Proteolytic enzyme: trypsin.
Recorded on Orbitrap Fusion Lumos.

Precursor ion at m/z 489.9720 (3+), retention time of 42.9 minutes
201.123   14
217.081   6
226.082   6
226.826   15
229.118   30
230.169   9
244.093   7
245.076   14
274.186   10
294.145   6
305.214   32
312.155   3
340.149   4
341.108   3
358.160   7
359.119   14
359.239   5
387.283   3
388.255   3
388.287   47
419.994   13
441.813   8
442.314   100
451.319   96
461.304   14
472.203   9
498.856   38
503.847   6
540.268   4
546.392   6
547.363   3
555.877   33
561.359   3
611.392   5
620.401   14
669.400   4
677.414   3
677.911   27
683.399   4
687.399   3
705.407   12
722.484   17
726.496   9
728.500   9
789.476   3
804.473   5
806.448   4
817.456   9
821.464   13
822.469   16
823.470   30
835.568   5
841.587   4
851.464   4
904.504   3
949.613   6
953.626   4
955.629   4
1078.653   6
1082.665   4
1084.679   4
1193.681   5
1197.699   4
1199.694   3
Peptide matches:
* LDENLK(tmtpro)K(tmtpro) | 0.99
Modifications: a TMTpro tag on K6 and a TMTpro tag on K7 | Formula: C53[13C]14H116N12[15N]4O19 | Explained intensity: 58% | Protein's organism: Bdellovibrio bacteriovorus | Measured neutral mass: 1466.894 Da | Order not fixed by the main ion series: none
Labelled peaks: 451.319 -> y1+, 442.314 -> y2++, 498.856 -> y3++, 555.877 -> y4++, 620.401 -> y5++, 677.911 -> y6++, 229.118 -> b2+, 358.160 -> b3+, 472.203 -> b4+, 547.363 -> y4-NH3++, 611.392 -> y5-H2O++, 669.400 -> y6-NH3++, 340.149 -> b3-H2O+, 201.123 -> a2+, 217.081 -> int(DE-CO), 226.082 -> int(EN-H2O), 244.093 -> int(EN), 245.076 -> int(DE), 341.108 -> int(DEN-H2O), 359.119 -> int(DEN), 546.392 -> int(LK(tmtpro)), 789.476 -> int(ENLK(tmtpro)), 305.214 -> intact tag